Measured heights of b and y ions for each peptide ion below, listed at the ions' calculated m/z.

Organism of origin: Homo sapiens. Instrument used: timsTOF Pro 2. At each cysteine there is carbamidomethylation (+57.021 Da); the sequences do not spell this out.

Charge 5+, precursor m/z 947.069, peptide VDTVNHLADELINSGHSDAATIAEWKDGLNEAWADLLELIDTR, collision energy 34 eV
1) [276.167, 79.4%] [y2]
2) [391.194, 64.5%] [y3]
3) [430.248, 11.2%] [y7 2+]
4) [486.790, 32.7%] [y8 2+]
5) [504.278, 100.0%] [y4]
6) [579.822, 72.9%] [y10 2+]
7) [617.362, 82.2%] [y5]
8) [660.843, 54.2%] [b12 2+]
9) [672.862, 56.1%] [y11 2+]
10) [746.404, 85.1%] [y6]
11) [859.488, 64.5%] [y7]
12) [972.572, 9.3%] [y8]
13) [1030.488, 9.3%] [b20 2+]
14) [1081.011, 27.1%] [b21 2+]
15) [1087.599, 55.1%] [y9]
16) [1094.511, 10.3%] [b10]
17) [1137.553, 43.0%] [b22 2+]
18) [1158.636, 12.2%] [y10]
19) [1173.072, 10.3%] [b23 2+]
20) [1237.593, 10.3%] [b24 2+]
21) [1330.633, 24.3%] [b25 2+]
22) [1344.716, 21.5%] [y11]
23) [1594.268, 9.3%] [b30 2+]

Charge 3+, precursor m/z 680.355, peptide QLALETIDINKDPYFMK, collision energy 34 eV
1) [242.150, 60.2%] [b2]
2) [278.153, 100.0%] [y2]
3) [313.187, 54.1%] [b3]
4) [425.222, 60.2%] [y3]
5) [464.733, 22.4%] [y7 2+]
6) [521.755, 55.1%] [y8 2+]
7) [555.314, 14.3%] [b5]
8) [588.285, 12.2%] [y4]
9) [620.351, 26.5%] [b11 2+]
10) [635.810, 53.1%] [y10 2+]
11) [685.338, 95.9%] [y5]
12) [692.352, 41.8%] [y11 2+]
13) [726.391, 12.2%] [b13 2+]
14) [742.876, 72.5%] [y12 2+]
15) [800.365, 46.9%] [y6]
16) [807.398, 11.2%] [y13 2+]
17) [807.922, 56.1%] [b14 2+]
18) [863.940, 41.8%] [y14 2+]
19) [884.472, 12.2%] [b8]
20) [899.458, 12.2%] [y15 2+]
21) [928.460, 50.0%] [y7]
22) [946.977, 11.2%] [b16 2+]
23) [1042.503, 40.8%] [y8]
24) [1155.587, 38.8%] [y9]
25) [1270.614, 11.2%] [y10]
26) [1383.698, 10.2%] [y11]
27) [1484.745, 13.3%] [y12]

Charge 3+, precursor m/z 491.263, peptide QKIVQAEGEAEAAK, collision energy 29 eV
1) [218.150, 100.0%] [y2]
2) [289.187, 63.2%] [y3]
3) [370.245, 62.1%] [b3]
4) [418.230, 63.2%] [y4]
5) [438.209, 29.9%] [y9 2+]
6) [469.313, 43.7%] [b4]
7) [489.267, 60.9%] [y5]
8) [527.780, 25.3%] [b10 2+]
9) [668.409, 58.6%] [b6]
10) [675.331, 48.3%] [y7]
11) [804.373, 49.4%] [y8]
12) [875.411, 71.2%] [y9]

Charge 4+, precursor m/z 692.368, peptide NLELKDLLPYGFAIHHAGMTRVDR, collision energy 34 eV
1) [228.134, 52.7%] [b2]
2) [357.177, 31.2%] [b3]
3) [453.235, 55.9%] [y8 2+]
4) [470.261, 50.5%] [b4]
5) [470.279, 60.2%] [b8 2+]
6) [521.764, 67.7%] [y9 2+]
7) [590.294, 26.9%] [y10 2+]
8) [598.356, 22.6%] [b5]
9) [628.848, 10.8%] [b11 2+]
10) [646.836, 31.2%] [y11 2+]
11) [682.354, 92.5%] [y12 2+]
12) [713.383, 39.8%] [b6]
13) [755.888, 33.3%] [y13 2+]
14) [784.399, 36.5%] [y14 2+]
15) [826.467, 66.7%] [b7]
16) [834.425, 44.1%] [y7]
17) [865.931, 100.0%] [y15 2+]
18) [905.462, 11.8%] [y8]
19) [914.457, 48.4%] [y16 2+]
20) [939.551, 32.3%] [b8]
21) [970.999, 10.8%] [y17 2+]
22) [1085.055, 50.5%] [y19 2+]
23) [1256.688, 10.8%] [b11]
24) [1403.757, 36.5%] [b12]

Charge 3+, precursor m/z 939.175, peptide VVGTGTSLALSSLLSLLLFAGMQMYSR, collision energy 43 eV
1) [262.151, 33.2%] [y2]
2) [357.213, 25.0%] [b4]
3) [425.214, 4.5%] [y3]
4) [472.210, 10.5%] [y8 2+]
5) [515.282, 28.2%] [b6]
6) [556.255, 32.3%] [y4]
7) [602.314, 5.0%] [b7]
8) [684.313, 27.7%] [y5]
9) [715.398, 4.5%] [b8]
10) [786.436, 21.8%] [b9]
11) [815.354, 31.8%] [y6]
12) [872.375, 100.0%] [y7]
13) [899.520, 16.8%] [b10]
14) [943.412, 46.4%] [y8]
15) [986.552, 5.0%] [b11]
16) [1015.544, 5.0%] [y18 2+]
17) [1073.584, 6.8%] [b12]
18) [1090.481, 45.5%] [y9]
19) [1186.668, 16.8%] [b13]
20) [1203.565, 28.2%] [y10]
21) [1316.649, 18.2%] [y11]
22) [1386.784, 5.0%] [b15]
23) [1499.868, 4.5%] [b16]
24) [1516.765, 5.0%] [y13]
25) [1629.849, 4.5%] [y14]

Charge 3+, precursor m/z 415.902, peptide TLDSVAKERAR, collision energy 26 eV
1) [246.156, 13.5%] [y2]
2) [330.201, 16.8%] [y5 2+]
3) [365.720, 19.1%] [y6 2+]
4) [402.257, 4.3%] [y3]
5) [415.254, 4.9%] [y7 2+]
6) [458.770, 23.4%] [y8 2+]
7) [516.266, 8.6%] [b5]
8) [516.283, 100.0%] [y9 2+]
9) [531.300, 14.8%] [y4]
10) [572.825, 19.7%] [y10 2+]
11) [659.395, 18.4%] [y5]
12) [715.398, 20.7%] [b7]
13) [730.432, 15.8%] [y6]
14) [916.532, 6.6%] [y8]

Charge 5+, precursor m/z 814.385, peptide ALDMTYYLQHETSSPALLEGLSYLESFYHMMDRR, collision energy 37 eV
1) [300.155, 75.2%] [b3]
2) [331.220, 30.8%] [y2]
3) [431.196, 22.2%] [b4]
4) [532.244, 21.4%] [b5]
5) [577.287, 43.6%] [y4]
6) [621.779, 20.5%] [y9 2+]
7) [686.300, 22.2%] [y10 2+]
8) [695.307, 9.4%] [b6]
9) [708.328, 20.5%] [y5]
10) [733.835, 9.4%] [b12 2+]
11) [742.842, 53.0%] [y11 2+]
12) [820.867, 38.5%] [b14 2+]
13) [824.374, 20.5%] [y12 2+]
14) [858.370, 22.2%] [b7]
15) [867.890, 100.0%] [y13 2+]
16) [869.393, 19.7%] [b15 2+]
17) [904.912, 56.4%] [b16 2+]
18) [924.432, 24.8%] [y14 2+]
19) [952.943, 78.6%] [y15 2+]
20) [961.454, 21.4%] [b17 2+]
21) [1008.450, 44.4%] [y7]
22) [1017.464, 58.1%] [y16 2+]
23) [1017.996, 46.1%] [b18 2+]
24) [1074.006, 10.3%] [y17 2+]
25) [1111.028, 25.6%] [b20 2+]
26) [1130.548, 10.3%] [y18 2+]
27) [1214.593, 19.7%] [y20 2+]
28) [1258.109, 18.8%] [y21 2+]
29) [1352.149, 10.3%] [y23 2+]
30) [1365.614, 23.9%] [b11]
31) [1371.593, 21.4%] [y10]
32) [1466.662, 18.8%] [b12]
33) [1485.200, 41.0%] [y25 2+]
34) [1640.726, 18.8%] [b14]

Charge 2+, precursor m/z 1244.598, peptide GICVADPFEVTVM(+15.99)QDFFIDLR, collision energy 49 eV
1) [288.203, 100.0%] [y2]
2) [331.143, 15.3%] [b3]
3) [403.230, 50.6%] [y3]
4) [430.212, 63.5%] [b4]
5) [501.249, 57.7%] [b5]
6) [516.314, 55.3%] [y4]
7) [616.276, 78.8%] [b6]
8) [663.382, 30.6%] [y5]
9) [810.451, 30.6%] [y6]
10) [925.478, 41.2%] [y7]
11) [1053.536, 61.2%] [y8]
12) [1088.508, 50.6%] [b10]
13) [1563.718, 12.9%] [b14]

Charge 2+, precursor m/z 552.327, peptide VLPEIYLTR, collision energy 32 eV
1) [276.167, 62.6%] [y2]
2) [552.314, 51.8%] [y4]
3) [552.339, 79.5%] [b5]
4) [665.398, 100.0%] [y5]
5) [794.441, 57.8%] [y6]
6) [891.493, 27.7%] [y7]
7) [1004.578, 30.1%] [y8]

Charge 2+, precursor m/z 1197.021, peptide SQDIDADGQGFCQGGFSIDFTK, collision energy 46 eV
1) [248.160, 13.2%] [y2]
2) [331.125, 79.1%] [b3]
3) [395.229, 27.5%] [y3]
4) [444.209, 46.1%] [b4]
5) [510.256, 100.0%] [y4]
6) [559.236, 48.3%] [b5]
7) [623.340, 12.1%] [y5]
8) [630.273, 49.4%] [b6]
9) [710.372, 42.8%] [y6]
10) [745.300, 46.1%] [b7]
11) [802.321, 11.0%] [b8]
12) [857.440, 13.2%] [y7]
13) [930.380, 11.0%] [b9]
14) [971.483, 14.3%] [y9]
15) [987.401, 38.5%] [b10]
16) [1099.542, 37.4%] [y10]
17) [1134.470, 12.1%] [b11]
18) [1259.573, 22.0%] [y11]
19) [1406.641, 12.1%] [y12]
20) [1422.559, 11.0%] [b13]
21) [1463.662, 27.5%] [y13]
22) [1479.580, 33.0%] [b14]
23) [1683.670, 11.0%] [b16]

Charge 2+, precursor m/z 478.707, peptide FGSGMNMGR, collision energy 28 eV
1) [205.097, 9.4%] [b2]
2) [232.140, 15.3%] [y2]
3) [292.129, 9.8%] [b3]
4) [349.151, 2.2%] [b4]
5) [363.181, 34.3%] [y3]
6) [477.224, 83.2%] [y4]
7) [480.191, 4.5%] [b5]
8) [608.264, 57.1%] [y5]
9) [665.286, 59.4%] [y6]
10) [752.318, 72.0%] [y7]
11) [809.339, 100.0%] [y8]

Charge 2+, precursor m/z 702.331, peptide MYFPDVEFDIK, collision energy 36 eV
1) [260.197, 46.6%] [y2]
2) [295.111, 40.8%] [b2]
3) [375.224, 45.6%] [y3]
4) [442.180, 31.1%] [b3]
5) [522.292, 64.1%] [y4]
6) [651.335, 21.4%] [y5]
7) [750.403, 65.0%] [y6]
8) [865.430, 39.8%] [y7]
9) [962.483, 100.0%] [y8]
10) [1109.551, 76.7%] [y9]
11) [1144.466, 39.8%] [b9]
12) [1272.615, 9.7%] [y10]

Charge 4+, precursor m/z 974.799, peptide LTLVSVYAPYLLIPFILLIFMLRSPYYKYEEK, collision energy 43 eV
1) [328.223, 87.6%] [b3]
2) [405.198, 13.6%] [y3]
3) [427.292, 56.8%] [b4]
4) [514.324, 29.6%] [b5]
5) [568.261, 30.9%] [y4]
6) [613.392, 12.3%] [b6]
7) [696.356, 30.9%] [y5]
8) [738.380, 28.4%] [y11 2+]
9) [776.455, 13.6%] [b7]
10) [933.977, 60.5%] [y14 2+]
11) [1047.061, 13.6%] [y16 2+]
12) [1107.609, 48.1%] [b10]
13) [1177.137, 12.3%] [y18 2+]
14) [1206.568, 45.7%] [y9]
15) [1220.693, 17.3%] [b11]
16) [1225.663, 100.0%] [y19 2+]
17) [1282.205, 55.6%] [y20 2+]
18) [1333.777, 45.7%] [b12]
19) [1338.747, 27.1%] [y21 2+]
20) [1362.669, 27.1%] [y10]
21) [1395.289, 24.7%] [y22 2+]
22) [1525.347, 14.8%] [y24 2+]

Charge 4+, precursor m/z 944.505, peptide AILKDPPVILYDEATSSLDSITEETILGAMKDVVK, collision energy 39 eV
1) [368.224, 100.0%] [b7 2+]
2) [460.277, 61.5%] [y4]
3) [474.300, 58.3%] [b9 2+]
4) [541.334, 61.5%] [b5]
5) [612.374, 74.0%] [b11 2+]
6) [769.927, 24.0%] [b14 2+]
7) [820.451, 86.5%] [b15 2+]
8) [834.508, 13.5%] [b8]
9) [924.985, 44.8%] [y17 2+]
10) [947.592, 22.9%] [b9]
11) [960.555, 10.4%] [y9]
12) [981.527, 24.0%] [y18 2+]
13) [1025.043, 22.9%] [y19 2+]
14) [1060.677, 13.5%] [b10]
15) [1068.559, 49.0%] [y20 2+]
16) [1119.083, 24.0%] [y21 2+]
17) [1154.601, 10.4%] [y22 2+]
18) [1174.686, 25.0%] [y11]
19) [1219.123, 21.9%] [y23 2+]
20) [1276.636, 10.4%] [y24 2+]
21) [1303.729, 42.7%] [y12]
22) [1338.767, 10.4%] [b12]
23) [1358.168, 22.9%] [y25 2+]
24) [1414.710, 27.1%] [y26 2+]